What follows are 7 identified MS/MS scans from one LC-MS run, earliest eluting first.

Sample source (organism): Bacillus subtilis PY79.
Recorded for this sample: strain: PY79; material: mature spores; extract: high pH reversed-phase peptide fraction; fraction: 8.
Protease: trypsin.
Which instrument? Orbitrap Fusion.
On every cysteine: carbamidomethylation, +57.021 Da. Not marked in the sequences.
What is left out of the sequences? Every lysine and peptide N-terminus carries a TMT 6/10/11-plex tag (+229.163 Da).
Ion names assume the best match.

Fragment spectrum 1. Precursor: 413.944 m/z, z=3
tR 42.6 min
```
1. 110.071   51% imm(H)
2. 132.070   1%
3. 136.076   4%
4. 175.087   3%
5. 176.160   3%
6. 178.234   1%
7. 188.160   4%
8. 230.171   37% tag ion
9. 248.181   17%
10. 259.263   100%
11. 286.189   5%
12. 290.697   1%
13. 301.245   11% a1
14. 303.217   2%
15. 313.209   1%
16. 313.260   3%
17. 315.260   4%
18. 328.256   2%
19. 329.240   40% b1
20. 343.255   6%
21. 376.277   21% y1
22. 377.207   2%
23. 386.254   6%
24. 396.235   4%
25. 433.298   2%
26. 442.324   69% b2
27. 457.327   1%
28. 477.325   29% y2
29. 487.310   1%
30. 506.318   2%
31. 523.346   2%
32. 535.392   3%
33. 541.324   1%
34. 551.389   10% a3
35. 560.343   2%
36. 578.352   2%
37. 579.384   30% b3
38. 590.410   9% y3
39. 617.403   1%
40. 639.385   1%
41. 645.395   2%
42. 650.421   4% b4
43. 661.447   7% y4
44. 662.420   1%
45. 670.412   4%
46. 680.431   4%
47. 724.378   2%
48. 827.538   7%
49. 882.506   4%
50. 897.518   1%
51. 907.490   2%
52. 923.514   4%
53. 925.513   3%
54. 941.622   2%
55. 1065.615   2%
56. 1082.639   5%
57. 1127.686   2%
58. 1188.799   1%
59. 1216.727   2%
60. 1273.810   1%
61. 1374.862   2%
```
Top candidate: VIHALTK
Estimated probability: 99%
Alternatives: none found

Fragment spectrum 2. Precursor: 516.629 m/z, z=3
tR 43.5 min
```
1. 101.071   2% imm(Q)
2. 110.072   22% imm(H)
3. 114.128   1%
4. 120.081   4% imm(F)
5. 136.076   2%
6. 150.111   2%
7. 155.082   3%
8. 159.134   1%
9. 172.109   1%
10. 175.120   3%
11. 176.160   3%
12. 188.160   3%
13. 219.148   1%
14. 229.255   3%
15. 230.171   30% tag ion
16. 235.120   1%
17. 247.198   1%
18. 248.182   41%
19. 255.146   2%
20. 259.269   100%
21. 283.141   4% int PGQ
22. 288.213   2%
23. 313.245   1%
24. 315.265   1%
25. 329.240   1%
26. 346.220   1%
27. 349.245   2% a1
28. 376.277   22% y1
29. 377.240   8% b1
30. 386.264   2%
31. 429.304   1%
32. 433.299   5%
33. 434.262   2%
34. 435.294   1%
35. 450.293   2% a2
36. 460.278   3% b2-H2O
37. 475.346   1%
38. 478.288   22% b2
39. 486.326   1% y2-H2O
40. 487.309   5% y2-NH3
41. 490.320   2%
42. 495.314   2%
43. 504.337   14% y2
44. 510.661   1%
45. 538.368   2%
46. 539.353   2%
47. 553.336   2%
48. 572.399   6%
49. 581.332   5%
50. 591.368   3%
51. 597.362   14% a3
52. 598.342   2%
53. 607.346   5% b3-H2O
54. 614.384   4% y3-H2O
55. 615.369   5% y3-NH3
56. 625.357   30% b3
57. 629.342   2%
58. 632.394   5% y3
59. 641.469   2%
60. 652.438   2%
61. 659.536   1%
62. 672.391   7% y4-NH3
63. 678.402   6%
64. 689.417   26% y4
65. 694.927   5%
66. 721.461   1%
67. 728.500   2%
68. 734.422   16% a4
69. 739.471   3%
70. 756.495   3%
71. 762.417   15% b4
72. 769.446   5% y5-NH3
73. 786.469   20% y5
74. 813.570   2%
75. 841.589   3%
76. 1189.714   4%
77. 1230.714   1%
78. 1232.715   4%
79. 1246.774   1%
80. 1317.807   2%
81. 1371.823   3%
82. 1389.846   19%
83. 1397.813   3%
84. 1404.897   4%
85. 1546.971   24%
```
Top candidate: FTFHPGQQK
Estimated probability: 99%
Alternatives: none found

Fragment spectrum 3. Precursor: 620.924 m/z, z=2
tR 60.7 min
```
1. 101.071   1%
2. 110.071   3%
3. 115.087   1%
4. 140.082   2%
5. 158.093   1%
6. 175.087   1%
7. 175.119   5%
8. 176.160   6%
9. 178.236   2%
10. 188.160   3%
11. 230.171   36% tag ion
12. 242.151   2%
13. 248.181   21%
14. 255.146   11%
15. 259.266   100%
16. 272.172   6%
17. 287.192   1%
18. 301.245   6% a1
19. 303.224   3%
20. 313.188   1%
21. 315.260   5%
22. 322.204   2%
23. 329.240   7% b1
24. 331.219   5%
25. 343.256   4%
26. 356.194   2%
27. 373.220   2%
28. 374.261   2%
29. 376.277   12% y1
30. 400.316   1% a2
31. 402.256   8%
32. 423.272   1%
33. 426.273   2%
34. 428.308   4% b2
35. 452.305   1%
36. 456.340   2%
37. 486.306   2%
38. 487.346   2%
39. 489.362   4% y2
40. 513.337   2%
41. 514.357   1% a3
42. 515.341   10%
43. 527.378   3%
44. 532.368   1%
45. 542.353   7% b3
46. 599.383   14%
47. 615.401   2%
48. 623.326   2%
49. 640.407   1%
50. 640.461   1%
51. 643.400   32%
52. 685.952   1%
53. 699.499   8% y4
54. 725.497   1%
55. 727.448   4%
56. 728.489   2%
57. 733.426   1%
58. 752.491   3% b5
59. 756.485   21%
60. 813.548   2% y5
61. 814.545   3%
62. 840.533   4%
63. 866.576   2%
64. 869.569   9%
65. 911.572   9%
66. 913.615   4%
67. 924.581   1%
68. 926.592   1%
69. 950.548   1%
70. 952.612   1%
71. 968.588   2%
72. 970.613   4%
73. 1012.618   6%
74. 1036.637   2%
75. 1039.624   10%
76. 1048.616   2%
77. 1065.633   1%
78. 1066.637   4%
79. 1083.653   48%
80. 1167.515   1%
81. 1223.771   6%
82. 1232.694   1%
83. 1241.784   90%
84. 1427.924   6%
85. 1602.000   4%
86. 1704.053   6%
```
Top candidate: VVNPLIK
Estimated probability: 90%
Alternatives: none found

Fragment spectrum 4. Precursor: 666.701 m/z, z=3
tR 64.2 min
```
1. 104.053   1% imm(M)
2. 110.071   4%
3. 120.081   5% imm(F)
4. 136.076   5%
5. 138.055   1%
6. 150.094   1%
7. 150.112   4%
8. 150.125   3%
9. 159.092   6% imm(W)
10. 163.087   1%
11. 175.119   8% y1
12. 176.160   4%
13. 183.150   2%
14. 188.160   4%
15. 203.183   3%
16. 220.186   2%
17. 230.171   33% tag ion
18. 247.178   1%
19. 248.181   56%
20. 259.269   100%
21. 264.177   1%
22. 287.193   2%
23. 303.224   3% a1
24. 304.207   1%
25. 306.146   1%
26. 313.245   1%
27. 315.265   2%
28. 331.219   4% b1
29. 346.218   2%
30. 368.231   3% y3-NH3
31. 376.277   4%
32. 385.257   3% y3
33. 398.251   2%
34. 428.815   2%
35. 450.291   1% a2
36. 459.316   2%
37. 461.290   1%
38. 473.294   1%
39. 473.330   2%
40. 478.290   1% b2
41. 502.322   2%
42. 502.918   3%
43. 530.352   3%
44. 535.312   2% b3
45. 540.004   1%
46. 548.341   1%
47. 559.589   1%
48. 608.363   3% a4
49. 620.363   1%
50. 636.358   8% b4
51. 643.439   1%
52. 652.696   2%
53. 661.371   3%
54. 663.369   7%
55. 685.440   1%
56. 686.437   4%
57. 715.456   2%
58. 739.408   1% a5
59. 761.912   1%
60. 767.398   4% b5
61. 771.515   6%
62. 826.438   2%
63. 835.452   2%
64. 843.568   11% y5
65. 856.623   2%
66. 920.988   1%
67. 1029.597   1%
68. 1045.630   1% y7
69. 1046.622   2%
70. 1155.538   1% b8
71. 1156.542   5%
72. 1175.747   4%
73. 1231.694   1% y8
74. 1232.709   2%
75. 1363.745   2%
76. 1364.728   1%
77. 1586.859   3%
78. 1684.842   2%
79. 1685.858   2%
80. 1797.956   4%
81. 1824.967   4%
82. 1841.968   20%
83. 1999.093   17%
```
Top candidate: TFGTMWSDTKPIR
Estimated probability: 90%
Alternatives: none found

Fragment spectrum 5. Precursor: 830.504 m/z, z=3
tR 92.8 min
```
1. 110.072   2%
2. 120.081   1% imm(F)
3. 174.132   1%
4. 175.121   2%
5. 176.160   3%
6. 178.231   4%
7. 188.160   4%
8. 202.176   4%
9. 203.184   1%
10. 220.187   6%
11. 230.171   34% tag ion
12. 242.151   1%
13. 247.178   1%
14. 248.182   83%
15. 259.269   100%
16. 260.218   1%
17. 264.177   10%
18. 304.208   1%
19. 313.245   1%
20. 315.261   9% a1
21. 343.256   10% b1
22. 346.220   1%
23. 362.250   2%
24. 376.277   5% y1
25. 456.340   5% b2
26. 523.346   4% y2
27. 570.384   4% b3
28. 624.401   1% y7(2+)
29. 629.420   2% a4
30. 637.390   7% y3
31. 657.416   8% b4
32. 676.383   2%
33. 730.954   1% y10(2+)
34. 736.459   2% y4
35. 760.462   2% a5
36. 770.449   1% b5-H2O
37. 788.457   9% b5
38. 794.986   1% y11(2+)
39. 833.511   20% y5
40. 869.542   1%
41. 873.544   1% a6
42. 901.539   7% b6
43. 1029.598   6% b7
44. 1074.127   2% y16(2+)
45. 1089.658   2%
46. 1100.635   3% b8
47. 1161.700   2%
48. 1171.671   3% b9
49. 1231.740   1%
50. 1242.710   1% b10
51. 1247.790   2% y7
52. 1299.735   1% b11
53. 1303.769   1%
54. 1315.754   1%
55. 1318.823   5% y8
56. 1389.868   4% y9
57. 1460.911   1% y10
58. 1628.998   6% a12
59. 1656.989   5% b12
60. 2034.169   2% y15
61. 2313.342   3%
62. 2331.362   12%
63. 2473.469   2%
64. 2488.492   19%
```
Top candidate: IINSMLQAAAGKPVNFK
Estimated probability: 99%
Alternatives: none found

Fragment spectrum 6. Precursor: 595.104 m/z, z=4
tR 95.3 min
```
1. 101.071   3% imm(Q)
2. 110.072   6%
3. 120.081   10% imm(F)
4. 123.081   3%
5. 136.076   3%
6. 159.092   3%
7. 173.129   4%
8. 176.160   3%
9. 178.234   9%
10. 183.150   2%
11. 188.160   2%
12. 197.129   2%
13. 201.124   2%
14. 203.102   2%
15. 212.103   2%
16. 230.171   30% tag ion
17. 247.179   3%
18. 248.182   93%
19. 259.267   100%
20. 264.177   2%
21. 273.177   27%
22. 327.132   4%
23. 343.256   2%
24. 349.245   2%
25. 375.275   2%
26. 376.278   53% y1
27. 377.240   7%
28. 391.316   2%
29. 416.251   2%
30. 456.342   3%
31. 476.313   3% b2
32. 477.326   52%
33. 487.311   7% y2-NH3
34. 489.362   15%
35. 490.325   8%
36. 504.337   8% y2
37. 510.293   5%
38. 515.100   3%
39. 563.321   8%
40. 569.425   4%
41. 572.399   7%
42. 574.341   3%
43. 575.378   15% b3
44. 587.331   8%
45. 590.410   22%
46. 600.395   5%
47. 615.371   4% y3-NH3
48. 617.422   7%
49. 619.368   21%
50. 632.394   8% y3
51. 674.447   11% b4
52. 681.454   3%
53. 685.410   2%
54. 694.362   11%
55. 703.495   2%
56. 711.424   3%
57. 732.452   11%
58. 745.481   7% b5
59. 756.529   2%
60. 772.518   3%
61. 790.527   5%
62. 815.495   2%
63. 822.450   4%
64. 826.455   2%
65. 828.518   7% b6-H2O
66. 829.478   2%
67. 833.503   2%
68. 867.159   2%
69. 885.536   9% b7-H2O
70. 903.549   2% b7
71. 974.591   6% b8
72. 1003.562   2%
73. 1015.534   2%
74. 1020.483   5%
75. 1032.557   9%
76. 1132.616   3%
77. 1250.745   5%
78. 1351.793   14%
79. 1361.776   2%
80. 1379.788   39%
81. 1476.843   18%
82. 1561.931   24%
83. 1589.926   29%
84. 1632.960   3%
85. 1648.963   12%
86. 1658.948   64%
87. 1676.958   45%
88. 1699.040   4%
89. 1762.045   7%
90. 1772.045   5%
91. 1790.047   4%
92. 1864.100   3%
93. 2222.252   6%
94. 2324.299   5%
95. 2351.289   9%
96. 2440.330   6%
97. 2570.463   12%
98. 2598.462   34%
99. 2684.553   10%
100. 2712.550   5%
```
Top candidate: VFVVATGALLSPTM(ox)IQQK
Estimated probability: 90%
Alternatives: none found

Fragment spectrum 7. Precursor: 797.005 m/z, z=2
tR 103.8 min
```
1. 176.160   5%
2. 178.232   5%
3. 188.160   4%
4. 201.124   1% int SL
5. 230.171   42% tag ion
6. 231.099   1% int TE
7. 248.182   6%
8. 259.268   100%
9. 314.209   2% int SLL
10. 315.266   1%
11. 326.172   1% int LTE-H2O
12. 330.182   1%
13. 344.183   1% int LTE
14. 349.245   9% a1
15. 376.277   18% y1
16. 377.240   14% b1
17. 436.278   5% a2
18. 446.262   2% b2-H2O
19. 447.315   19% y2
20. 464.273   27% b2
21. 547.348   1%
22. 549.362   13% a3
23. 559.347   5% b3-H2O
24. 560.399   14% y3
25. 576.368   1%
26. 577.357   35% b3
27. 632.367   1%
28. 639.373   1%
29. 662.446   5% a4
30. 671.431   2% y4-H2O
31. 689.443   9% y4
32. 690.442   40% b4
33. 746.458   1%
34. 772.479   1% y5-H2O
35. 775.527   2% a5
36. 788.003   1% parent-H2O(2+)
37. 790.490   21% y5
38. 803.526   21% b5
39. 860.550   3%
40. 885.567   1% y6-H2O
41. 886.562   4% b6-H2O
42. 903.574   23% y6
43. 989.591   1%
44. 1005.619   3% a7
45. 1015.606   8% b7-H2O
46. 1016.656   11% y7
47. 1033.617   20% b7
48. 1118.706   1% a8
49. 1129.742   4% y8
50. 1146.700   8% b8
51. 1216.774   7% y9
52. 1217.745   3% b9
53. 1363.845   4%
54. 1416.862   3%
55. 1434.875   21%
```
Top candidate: FSLLLTEIAK
Estimated probability: 99%
Alternatives: none found